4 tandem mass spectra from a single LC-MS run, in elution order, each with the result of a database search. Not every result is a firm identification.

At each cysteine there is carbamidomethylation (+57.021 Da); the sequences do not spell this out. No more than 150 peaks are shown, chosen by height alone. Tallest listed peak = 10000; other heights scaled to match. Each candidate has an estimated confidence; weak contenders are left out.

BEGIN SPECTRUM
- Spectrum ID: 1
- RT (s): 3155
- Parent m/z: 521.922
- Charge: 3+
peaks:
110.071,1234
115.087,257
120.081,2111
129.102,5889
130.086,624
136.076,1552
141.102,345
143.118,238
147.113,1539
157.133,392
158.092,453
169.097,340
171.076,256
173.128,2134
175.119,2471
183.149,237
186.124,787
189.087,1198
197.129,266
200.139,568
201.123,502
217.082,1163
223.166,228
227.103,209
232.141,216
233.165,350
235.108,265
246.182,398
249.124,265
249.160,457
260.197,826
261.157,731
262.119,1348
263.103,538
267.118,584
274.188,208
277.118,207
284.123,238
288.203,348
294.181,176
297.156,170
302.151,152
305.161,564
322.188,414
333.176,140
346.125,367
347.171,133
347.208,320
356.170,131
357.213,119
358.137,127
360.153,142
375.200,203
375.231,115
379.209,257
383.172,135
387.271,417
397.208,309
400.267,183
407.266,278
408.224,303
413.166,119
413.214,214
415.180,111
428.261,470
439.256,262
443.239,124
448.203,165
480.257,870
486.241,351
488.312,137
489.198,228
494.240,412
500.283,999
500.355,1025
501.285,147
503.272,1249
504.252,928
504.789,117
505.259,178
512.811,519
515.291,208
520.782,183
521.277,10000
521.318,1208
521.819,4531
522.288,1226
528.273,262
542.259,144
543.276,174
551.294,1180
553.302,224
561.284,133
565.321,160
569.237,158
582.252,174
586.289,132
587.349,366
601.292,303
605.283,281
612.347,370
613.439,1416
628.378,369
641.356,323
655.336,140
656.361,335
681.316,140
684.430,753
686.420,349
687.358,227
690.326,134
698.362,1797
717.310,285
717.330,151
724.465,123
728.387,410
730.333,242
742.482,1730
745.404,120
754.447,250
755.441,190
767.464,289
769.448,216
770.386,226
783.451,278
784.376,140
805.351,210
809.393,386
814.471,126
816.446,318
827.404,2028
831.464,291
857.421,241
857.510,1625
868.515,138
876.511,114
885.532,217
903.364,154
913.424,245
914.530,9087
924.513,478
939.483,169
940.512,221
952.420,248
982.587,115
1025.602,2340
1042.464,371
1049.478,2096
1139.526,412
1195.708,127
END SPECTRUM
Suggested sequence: TVDAKPFDELDADK (prob. 60%) or other (prob. 40%)
Labelled peaks: 120.08 imm. F, 129.10 y_1-H2O, 130.09 y_1-NH3, 147.11 y_1, 173.13 a_2, 201.12 b_2, 333.18 y_3, 448.20 y_4, 515.29 b_5, 543.28 y_5-H2O, 561.28 y_5, 612.35 b_6, 690.33 y_6, 805.35 y_7, 952.42 y_8, 1049.48 y_9

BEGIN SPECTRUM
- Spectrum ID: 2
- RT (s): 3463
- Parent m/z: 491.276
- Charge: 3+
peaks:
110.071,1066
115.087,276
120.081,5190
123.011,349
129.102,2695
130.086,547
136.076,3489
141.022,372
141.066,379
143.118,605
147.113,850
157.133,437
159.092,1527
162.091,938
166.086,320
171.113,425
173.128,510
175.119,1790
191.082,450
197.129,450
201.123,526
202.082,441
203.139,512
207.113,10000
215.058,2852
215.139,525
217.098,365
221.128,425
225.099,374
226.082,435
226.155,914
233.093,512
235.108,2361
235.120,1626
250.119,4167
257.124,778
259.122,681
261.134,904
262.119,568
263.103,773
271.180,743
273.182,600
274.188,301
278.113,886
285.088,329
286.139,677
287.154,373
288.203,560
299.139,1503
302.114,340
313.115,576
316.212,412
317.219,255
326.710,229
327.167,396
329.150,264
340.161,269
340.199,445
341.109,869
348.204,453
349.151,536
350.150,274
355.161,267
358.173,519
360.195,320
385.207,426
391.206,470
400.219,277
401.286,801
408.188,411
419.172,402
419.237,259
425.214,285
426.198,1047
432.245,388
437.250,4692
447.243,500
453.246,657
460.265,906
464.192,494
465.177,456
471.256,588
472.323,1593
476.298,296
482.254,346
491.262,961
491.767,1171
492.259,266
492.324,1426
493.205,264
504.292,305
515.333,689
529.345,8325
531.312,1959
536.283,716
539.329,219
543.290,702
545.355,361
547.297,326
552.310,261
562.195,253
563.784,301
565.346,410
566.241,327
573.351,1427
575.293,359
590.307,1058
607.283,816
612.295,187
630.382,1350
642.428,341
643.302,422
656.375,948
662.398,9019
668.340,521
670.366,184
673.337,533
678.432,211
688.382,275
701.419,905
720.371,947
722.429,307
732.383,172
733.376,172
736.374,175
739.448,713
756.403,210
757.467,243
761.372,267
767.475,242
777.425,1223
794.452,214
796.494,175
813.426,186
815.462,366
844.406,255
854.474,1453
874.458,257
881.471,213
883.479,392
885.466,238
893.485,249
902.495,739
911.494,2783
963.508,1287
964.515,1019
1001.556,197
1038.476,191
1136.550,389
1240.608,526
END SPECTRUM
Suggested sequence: LGGTAAVSNAVVDAVK (prob. 90%)
Calculated mass: 1470.8042 Da
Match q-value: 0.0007
Labelled peaks: 129.10 y_1-H2O, 130.09 y_1-NH3, 143.12 a_2, 147.11 y_1, 171.11 b_2, 400.22 b_5, 432.25 y_4, 453.25 b_6-H2O, 471.26 b_6, 531.31 y_5, 552.31 b_7-H2O, 630.38 y_6, 701.42 y_7, 815.46 y_8, 885.47 y_9-NH3, 902.50 y_9, 1001.56 y_10

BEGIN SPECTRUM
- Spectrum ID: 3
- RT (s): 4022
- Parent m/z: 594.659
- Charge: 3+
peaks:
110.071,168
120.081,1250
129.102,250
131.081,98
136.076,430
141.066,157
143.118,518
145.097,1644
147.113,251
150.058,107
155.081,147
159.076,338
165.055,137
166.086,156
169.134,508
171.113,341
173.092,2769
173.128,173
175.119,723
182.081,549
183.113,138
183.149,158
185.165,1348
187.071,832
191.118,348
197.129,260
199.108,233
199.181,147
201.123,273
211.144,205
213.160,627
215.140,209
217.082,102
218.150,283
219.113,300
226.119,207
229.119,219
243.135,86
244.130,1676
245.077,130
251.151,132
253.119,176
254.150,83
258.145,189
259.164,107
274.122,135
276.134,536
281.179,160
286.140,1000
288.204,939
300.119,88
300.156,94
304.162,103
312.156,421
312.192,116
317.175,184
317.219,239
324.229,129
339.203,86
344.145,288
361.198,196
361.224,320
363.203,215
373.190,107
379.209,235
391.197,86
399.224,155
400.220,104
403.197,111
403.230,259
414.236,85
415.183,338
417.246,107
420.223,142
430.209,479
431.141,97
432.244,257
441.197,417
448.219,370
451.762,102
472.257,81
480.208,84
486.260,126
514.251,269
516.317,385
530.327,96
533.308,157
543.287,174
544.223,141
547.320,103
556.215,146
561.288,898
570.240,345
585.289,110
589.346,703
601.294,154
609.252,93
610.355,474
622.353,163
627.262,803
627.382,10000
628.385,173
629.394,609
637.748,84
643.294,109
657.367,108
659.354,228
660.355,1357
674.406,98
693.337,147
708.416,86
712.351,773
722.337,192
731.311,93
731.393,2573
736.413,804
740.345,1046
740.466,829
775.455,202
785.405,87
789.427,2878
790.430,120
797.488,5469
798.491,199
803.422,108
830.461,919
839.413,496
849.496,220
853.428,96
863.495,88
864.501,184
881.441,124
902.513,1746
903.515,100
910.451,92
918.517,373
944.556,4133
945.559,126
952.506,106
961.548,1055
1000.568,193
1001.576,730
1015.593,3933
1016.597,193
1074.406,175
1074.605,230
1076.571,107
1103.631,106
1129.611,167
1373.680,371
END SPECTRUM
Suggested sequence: IVPVDEEGLVAVEDVAK (prob. 90%)
Calculated mass: 1780.9458 Da
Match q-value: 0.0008
Labelled peaks: 129.10 y_1-H2O, 147.11 y_1, 185.17 a_2, 201.12 y_2-NH3, 213.16 b_2, 218.15 y_2, 317.22 y_3, 414.24 y_4-H2O, 432.24 y_4, 561.29 y_5, 660.36 y_6, 731.39 y_7, 785.41 y_15++, 830.46 y_8, 839.41 b_8, 952.51 b_9, 1000.57 y_10, 1129.61 y_11, 1373.68 y_13

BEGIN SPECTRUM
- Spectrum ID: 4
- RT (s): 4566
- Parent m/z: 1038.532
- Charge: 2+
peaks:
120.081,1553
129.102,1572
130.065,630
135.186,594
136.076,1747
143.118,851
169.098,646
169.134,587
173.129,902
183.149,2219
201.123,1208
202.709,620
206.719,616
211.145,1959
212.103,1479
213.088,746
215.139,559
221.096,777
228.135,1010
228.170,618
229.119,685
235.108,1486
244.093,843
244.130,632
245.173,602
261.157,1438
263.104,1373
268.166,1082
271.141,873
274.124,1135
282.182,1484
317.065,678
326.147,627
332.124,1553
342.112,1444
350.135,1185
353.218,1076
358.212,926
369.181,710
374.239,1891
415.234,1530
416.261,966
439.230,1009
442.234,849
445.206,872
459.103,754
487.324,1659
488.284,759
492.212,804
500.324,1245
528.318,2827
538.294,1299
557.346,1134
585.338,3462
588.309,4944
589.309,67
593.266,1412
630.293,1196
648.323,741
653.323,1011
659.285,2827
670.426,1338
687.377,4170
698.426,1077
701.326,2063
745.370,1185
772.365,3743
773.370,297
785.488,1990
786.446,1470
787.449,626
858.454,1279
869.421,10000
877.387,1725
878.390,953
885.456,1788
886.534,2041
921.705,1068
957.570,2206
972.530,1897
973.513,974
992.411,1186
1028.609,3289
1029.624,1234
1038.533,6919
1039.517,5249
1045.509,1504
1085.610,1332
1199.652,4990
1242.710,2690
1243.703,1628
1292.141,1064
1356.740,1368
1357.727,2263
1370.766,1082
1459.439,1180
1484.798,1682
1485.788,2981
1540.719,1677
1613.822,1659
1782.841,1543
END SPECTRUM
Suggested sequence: DFSIEN[Deamidated]GINLWVVGDQIR (prob. 90%)
Calculated mass: 2075.0324 Da
Labelled peaks: 120.08 imm. F, 235.11 a_2, 263.10 b_2, 332.12 b_3-H2O, 350.14 b_3, 416.26 y_3, 445.21 b_4-H2O, 588.31 y_5, 589.31 y_5 M+1, 687.38 y_6, 786.45 y_7, 787.45 y_7 M+1, 877.39 b_8, 878.39 b_8 M+1, 972.53 y_8, 1085.61 y_9, 1199.65 y_10, 1613.82 y_14

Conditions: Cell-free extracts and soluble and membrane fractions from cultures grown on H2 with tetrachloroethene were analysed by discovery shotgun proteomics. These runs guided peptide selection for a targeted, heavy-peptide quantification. Proteins were digested with trypsin. Instrument for these spectra: Orbitrap Exploris 480.